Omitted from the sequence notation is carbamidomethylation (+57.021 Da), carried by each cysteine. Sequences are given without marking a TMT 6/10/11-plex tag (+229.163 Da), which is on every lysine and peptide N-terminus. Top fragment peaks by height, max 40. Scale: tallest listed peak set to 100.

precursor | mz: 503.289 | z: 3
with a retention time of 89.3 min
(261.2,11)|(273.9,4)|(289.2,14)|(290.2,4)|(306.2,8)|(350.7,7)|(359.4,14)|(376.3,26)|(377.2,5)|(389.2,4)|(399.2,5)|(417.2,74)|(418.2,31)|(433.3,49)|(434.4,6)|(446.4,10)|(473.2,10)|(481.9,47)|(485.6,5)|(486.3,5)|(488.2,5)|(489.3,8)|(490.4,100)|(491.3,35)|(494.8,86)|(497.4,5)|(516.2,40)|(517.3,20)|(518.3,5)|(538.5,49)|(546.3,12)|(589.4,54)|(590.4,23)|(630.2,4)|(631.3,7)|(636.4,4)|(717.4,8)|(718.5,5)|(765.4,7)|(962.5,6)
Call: FEAEANAIGK
Certainty: 0.90
Alternative assignments: -
Monoisotopic mass: 1506.8448 Da
Matched intensity: 32%
Bonds covered: 6 of 9
Observed mass: 1506.845 Da
Stretches of unproven order: F1-A3, E4-A5
Fragment matches: 376.3 -> y1 +K, 433.3 -> y2 +G, 546.3 -> y3 +I, 273.9 -> y3^2, 289.2 -> b3^2 +FEA, 389.2 -> b5^2 +EA, 446.4 -> b6^2 +N, 962.5 -> b7 +A, 481.9 -> b7^2, 538.5 -> b8^2 +I, 359.4 -> y1-NH3, 488.2 -> b2-H2O, 473.2 -> b7-H2O^2 or b7-NH3^2, 497.4 -> parent-H2O^3, 434.4 -> y2 isotope

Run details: Organism(s): Paratrimastix pyriformis. The sample: material: cells; tmt channels: differential centrifugation subcellular fractions (LOPIT). Digestion was done with trypsin. The instrument in this experiment was Orbitrap Fusion; ions were fragmented by CID. Expect fragment mass errors of up to 0.5 m/z.